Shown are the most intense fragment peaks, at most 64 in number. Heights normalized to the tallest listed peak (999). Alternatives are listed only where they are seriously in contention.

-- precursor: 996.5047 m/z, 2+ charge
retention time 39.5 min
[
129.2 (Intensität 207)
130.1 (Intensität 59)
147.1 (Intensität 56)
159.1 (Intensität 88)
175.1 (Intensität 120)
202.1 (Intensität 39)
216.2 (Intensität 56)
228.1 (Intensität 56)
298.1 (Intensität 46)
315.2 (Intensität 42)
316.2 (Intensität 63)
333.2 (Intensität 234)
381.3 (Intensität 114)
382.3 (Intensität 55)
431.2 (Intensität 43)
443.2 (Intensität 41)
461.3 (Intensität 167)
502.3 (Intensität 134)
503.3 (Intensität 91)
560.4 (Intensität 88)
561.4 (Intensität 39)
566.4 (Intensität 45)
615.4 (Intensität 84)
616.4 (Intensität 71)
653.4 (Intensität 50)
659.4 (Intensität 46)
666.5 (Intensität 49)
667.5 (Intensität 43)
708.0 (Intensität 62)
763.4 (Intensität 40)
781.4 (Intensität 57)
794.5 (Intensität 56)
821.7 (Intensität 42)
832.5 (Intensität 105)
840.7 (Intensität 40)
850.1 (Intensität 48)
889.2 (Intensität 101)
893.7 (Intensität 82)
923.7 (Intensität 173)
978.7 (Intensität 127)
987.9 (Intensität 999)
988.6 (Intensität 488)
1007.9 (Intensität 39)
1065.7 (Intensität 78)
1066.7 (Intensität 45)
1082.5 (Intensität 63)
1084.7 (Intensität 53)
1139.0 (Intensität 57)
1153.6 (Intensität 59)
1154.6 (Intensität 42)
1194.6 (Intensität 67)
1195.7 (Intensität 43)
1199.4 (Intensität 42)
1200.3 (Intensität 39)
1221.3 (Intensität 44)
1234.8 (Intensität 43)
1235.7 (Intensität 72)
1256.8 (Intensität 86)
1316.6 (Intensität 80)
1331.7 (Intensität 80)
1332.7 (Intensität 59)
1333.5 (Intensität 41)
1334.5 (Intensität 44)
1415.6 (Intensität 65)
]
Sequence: QSIGQFHEGDAYVVKWK
Match confidence: very high
PTMs: none
Chemical formula: C92H134N24O26
Theoretical neutral mass: 1990.9901 Da
Precursor error: +2.4 ppm
Bond coverage: 11 of 16
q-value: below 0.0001
Taxon: Mus musculus
Neutral mass: 1990.995 Da
Order not shown by the fragments: Q1-S2, G4-F6, G9-D10, A11-Y12
Matched peaks:
- parent-18^2+, 987.9
- y2, 333.2
- y1-18, 129.2
- y16-18^2+ or b16^2+, 923.7
- y3, 461.3
- y14^2+, 832.5
- y15^2+, 889.2
- imm W, 159.1
- y4, 560.4
- y7, 893.7
- b12-17, 1316.6
- y11, 1331.7
- y9, 1065.7
- y10, 1194.6
- b13-17, 1415.6
- b10-17, 1082.5
- y2-17, 316.2
- y11 isotope, 1332.7
- b11-17, 1153.6
- b7-17, 781.4
- b2, 216.2
- y1, 147.1
- y11^2+, 666.5
- y5, 659.4
- y9 isotope, 1066.7
- y10 isotope, 1195.7
- y2-18, 315.2
- b11-17 isotope, 1154.6
- y3-18, 443.2
- y4 isotope, 561.4

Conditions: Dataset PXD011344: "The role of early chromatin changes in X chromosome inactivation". Sample organism: Mus musculus. Sample conditions: strain: TX1072 female embryonic stem cell line or derived clone; material: embryonic stem cell nuclear extract; extract: anti-FLAG immunoprecipitation, on-bead digest. The peptides result from digestion with trypsin. The peptide ions were fragmented by HCD; the mass spectrometer was Orbitrap Fusion. Fragments were measured at unit resolution, so match them within 0.5 m/z.